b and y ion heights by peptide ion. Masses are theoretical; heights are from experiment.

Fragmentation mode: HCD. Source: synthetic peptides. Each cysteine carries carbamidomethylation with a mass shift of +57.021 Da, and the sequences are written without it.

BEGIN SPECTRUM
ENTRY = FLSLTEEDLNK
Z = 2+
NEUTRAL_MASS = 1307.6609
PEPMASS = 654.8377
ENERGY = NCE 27
 ProductMz  intensity Annotation
================================
    147.11      0.200        y1+
    261.16      0.600        b2+
    348.19      0.333        b3+
    374.24      0.067        y3+
    424.70      0.044       y7++
    461.28      0.044        b4+
    489.27      0.044        y4+
    581.30      0.067      y10++
    618.31      0.111        y5+
    747.35      0.200        y6+
    848.40      0.978        y7+
    961.48      0.244        y8+
   1048.52      1.000        b9+
   1161.60      0.044       y10+
END SPECTRUM

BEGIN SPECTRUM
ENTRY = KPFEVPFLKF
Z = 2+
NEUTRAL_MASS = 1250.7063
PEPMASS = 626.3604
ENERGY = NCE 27
 ProductMz  intensity Annotation
================================
    166.09      0.030        y1+
    226.15      0.070        b2+
    294.18      0.320        y2+
    349.70      0.040       b6++
    373.22      0.030        b3+
    407.27      0.050        y3+
    479.77      0.020       b8++
    502.27      0.040        b4+
    543.82      0.070       b9++
    562.31      0.170       y9++
    601.33      0.230        b5+
    651.39      0.190        y5+
    698.39      0.020        b6+
    750.45      0.040        y6+
    845.46      0.320        b7+
    879.50      0.050        y7+
    958.54      1.000        b8+
   1026.57      0.130        y8+
   1086.63      0.030        b9+
   1123.62      0.240        y9+
END SPECTRUM

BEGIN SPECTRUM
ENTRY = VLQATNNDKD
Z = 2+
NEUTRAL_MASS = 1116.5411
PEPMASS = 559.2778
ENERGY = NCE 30
 ProductMz  intensity Annotation
================================
    134.04      0.050        y1+
    213.16      0.600        b2+
    262.14      0.080        y2+
    341.22      0.190        b3+
    377.17      0.110        y3+
    453.20      0.150       y8++
    491.21      0.110        y4+
    509.74      0.120       y9++
    605.25      0.190        y5+
    706.30      0.330        y6+
    777.34      1.000        y7+
    905.40      0.900        y8+
   1018.48      0.160        y9+
END SPECTRUM

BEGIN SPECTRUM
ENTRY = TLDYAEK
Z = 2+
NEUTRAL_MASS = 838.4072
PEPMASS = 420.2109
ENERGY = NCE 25
 ProductMz  intensity Annotation
================================
    147.11      0.040        y1+
    215.14      0.200        b2+
    276.16      0.050        y2+
    330.17      0.030        b3+
    347.19      0.060        y3+
    369.69      0.030       y6++
    510.26      0.140        y4+
    625.28      1.000        y5+
    738.37      0.170        y6+
END SPECTRUM

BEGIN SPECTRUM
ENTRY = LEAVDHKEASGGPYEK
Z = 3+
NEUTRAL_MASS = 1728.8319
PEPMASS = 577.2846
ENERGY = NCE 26
 ProductMz  intensity Annotation
================================
    147.11      0.020        y1+
    243.13      0.250        b2+
    314.17      0.060        b3+
    461.74      0.020       b8++
    497.25      0.030       b9++
    528.27      0.010        b5+
    533.26      0.030      y10++
    536.27      0.010        y4+
    540.77      0.020      b10++
    593.29      0.020        y5+
    601.79      0.150      y11++
    650.31      0.040        y6+
    659.31      0.110      y12++
    708.84      0.130      y13++
    727.85      0.020      b14++
    737.35      0.050        y7+
    744.36      1.000      y14++
    792.37      0.030      b15++
    808.38      0.040        y8+
    808.88      0.300      y15++
    937.43      0.040        y9+
   1065.52      0.010       y10+
END SPECTRUM

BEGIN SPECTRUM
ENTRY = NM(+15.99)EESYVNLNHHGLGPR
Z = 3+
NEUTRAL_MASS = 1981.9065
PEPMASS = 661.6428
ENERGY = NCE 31
 ProductMz  intensity Annotation
================================
    175.12      0.050        y1+
    262.09      0.770        b2+
    272.17      0.050        y2+
    318.68      0.080       y6++
    329.19      0.180        y3+
    387.21      0.090       y7++
    391.13      0.200        b3+
    444.23      0.120       y8++
    499.30      0.560        y5+
    500.78      0.170       y9++
    520.17      0.050        b4+
    557.80      0.520      y10++
    607.33      0.540      y11++
    636.36      0.530        y6+
    688.86      0.350      y12++
    732.38      1.000      y13++
    773.42      0.350        y7+
    796.90      0.920      y14++
    861.42      0.670      y15++
    887.46      0.380        y8+
   1000.54      0.170        y9+
   1114.59      0.300       y10+
   1213.65      0.090       y11+
END SPECTRUM

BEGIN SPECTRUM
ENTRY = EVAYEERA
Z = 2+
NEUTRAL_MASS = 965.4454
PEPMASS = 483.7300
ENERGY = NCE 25
 ProductMz  intensity Annotation
================================
    229.12      0.210        b2+
    246.16      0.040        y2+
    300.16      0.060        b3+
    334.16      0.200       y5++
    369.67      0.170       y6++
    375.20      0.260        y3+
    419.21      0.010       y7++
    504.24      0.860        y4+
    667.30      0.610        y5+
    738.34      1.000        y6+
    837.41      0.020        y7+
END SPECTRUM

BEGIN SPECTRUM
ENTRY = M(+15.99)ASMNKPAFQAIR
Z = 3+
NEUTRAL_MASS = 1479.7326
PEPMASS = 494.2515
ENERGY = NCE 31
 ProductMz  intensity Annotation
================================
    175.12      0.120        y1+
    219.08      0.230        b2+
    288.20      0.030        y2+
    306.11      0.020        b3+
    359.24      0.150        y3+
    401.73      0.170       y7++
    465.78      0.100       y8++
    487.30      0.210        y4+
    522.80      0.060       y9++
    588.32      0.060      y10++
    631.84      0.240      y11++
    634.37      0.210        y5+
    667.36      0.080      y12++
    705.40      0.180        y6+
    802.46      1.000        y7+
    930.55      0.040        y8+
   1044.59      0.040        y9+
END SPECTRUM

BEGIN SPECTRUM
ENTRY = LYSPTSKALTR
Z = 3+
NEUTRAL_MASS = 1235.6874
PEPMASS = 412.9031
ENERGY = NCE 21
 ProductMz  intensity Annotation
================================
    277.15      0.100        b2+
    364.19      0.010        b3+
    388.73      0.020       y7++
    437.26      0.170       y8++
    460.29      0.020        y4+
    480.78      1.000       y9++
    481.27      0.390       b9++
    562.31      0.460      y10++
    675.41      0.020        y6+
    776.46      0.010        y7+
    873.52      0.010        y8+
END SPECTRUM

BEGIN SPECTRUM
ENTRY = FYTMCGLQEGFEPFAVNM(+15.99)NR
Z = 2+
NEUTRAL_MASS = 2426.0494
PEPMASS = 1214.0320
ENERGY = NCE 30
 ProductMz  intensity Annotation
================================
    175.12      0.130        y1+
    289.16      0.140        y2+
    311.14      0.290        b2+
    412.19      0.470        b3+
    436.20      0.090        y3+
    543.23      0.020        b4+
    550.24      0.650        y4+
    649.31      0.250        y5+
    703.26      0.030        b5+
    720.35      0.240        y6+
    760.28      0.020        b6+
    867.41      0.050        y7+
    873.36      0.070        b7+
    964.47      1.000        y8+
   1001.42      0.030        b8+
   1093.51      0.280        y9+
   1130.46      0.020        b9+
   1240.58      0.080       y10+
   1297.60      0.260       y11+
   1426.64      0.180       y12+
   1554.70      0.100       y13+
   1724.81      0.030       y15+
END SPECTRUM